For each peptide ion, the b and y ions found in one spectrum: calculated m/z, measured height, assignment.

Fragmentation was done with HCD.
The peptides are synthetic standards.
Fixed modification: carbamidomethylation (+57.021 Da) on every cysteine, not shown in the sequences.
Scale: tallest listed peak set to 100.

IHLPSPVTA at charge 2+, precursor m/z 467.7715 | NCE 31
191.103 : 91.3 <y2>
251.150 : 64.6 <b2>
274.663 : 1.5 <b5++>
323.190 : 20.6 <b6++>
364.234 : 100.0 <b3>
387.224 : 2.5 <y4>
423.248 : 3.1 <b8++>
548.319 : 54.6 <b5>
645.372 : 2.7 <b6>
744.440 : 34.4 <b7>

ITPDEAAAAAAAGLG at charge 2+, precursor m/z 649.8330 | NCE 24
189.123 : 49.0 <y2>
215.139 : 66.8 <b2>
246.145 : 35.9 <y3>
317.182 : 25.9 <y4>
388.219 : 24.9 <y5>
459.256 : 32.5 <y6>
530.293 : 23.4 <y7>
556.261 : 31.2 <b5>
601.330 : 15.8 <y8>
698.336 : 20.2 <b7>
769.373 : 26.6 <b8>
840.410 : 34.8 <b9>
911.447 : 32.5 <b10>
982.484 : 25.4 <b11>
1053.521 : 17.2 <b12>
1084.527 : 6.6 <y13>
1110.543 : 100.0 <b13>

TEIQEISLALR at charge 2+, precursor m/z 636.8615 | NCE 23
175.119 : 14.0 <y1>
231.098 : 100.0 <b2>
288.203 : 11.7 <y2>
344.182 : 43.5 <b3>
359.240 : 18.0 <y3>
465.274 : 15.3 <y8++>
472.240 : 19.0 <b4>
472.324 : 14.2 <y4>
521.816 : 83.4 <y9++>
559.356 : 67.2 <y5>
601.283 : 29.1 <b5>
672.440 : 44.0 <y6>
714.367 : 18.7 <b6>
801.483 : 64.6 <y7>
929.541 : 64.0 <y8>
1042.625 : 36.7 <y9>

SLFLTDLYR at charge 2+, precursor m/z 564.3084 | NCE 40
175.119 : 44.8 <y1>
201.123 : 85.6 <b2>
338.182 : 13.8 <y2>
348.192 : 21.5 <b3>
451.266 : 89.1 <y3>
562.324 : 3.4 <b5>
566.293 : 27.0 <y4>
667.341 : 100.0 <y5>
780.425 : 69.7 <y6>
927.493 : 77.3 <y7>

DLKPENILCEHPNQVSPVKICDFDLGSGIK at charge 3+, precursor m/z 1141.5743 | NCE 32
147.113 : 19.9 <y1>
317.218 : 17.7 <y3>
404.250 : 21.6 <y4>
461.272 : 26.7 <y5>
574.356 : 100.0 <y6>
583.309 : 22.2 <b5>
689.383 : 23.8 <y7>
780.877 : 17.9 <b13++>
836.451 : 59.1 <y8>
951.478 : 18.4 <y9>
1037.536 : 46.0 <y19++>
1111.509 : 43.3 <y10>
1224.593 : 31.6 <y11>
1349.652 : 19.6 <b11>
1352.688 : 29.7 <y12>
1548.809 : 25.8 <y14>
1635.841 : 23.2 <y15>

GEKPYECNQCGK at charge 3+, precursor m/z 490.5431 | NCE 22
147.113 : 8.5 <y1>
187.071 : 40.8 <b2>
204.134 : 10.1 <y2>
352.666 : 37.5 <b6++>
364.165 : 27.7 <y3>
383.652 : 46.2 <y6++>
432.681 : 10.6 <b7++>
489.703 : 8.8 <b8++>
492.223 : 28.0 <y4>
575.282 : 20.7 <b5>
578.232 : 35.3 <y9++>
606.266 : 62.0 <y5>
642.279 : 100.0 <y10++>
704.325 : 29.8 <b6>
766.297 : 36.4 <y6>

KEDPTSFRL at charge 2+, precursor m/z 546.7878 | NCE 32
132.102 : 0.6 <y1>
258.145 : 3.8 <b2>
286.140 : 0.3 <b5++>
288.203 : 0.8 <y2>
312.179 : 0.2 <y5++>
360.706 : 2.4 <y6++>
373.172 : 21.2 <b3>
435.271 : 1.4 <y3>
470.225 : 0.2 <b4>
481.241 : 1.3 <b8++>
522.303 : 2.8 <y4>
571.272 : 0.3 <b5>
623.351 : 4.0 <y5>
658.304 : 0.3 <b6>
720.404 : 100.0 <y6>
805.373 : 0.5 <b7>
835.431 : 27.2 <y7>
964.473 : 23.5 <y8>

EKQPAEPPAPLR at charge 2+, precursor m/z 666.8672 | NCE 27
175.119 : 1.9 <y1>
258.145 : 13.4 <b2>
325.703 : 5.3 <y6++>
385.256 : 3.7 <y3>
386.203 : 53.8 <b3>
474.269 : 4.7 <y9++>
538.298 : 7.5 <y10++>
553.346 : 2.0 <y5>
554.293 : 1.5 <b5>
602.346 : 4.3 <y11++>
650.398 : 57.9 <y6>
683.336 : 12.2 <b6>
779.441 : 5.6 <y7>
850.478 : 3.4 <y8>
947.531 : 100.0 <y9>
1075.589 : 10.0 <y10>
1158.615 : 0.4 <b11>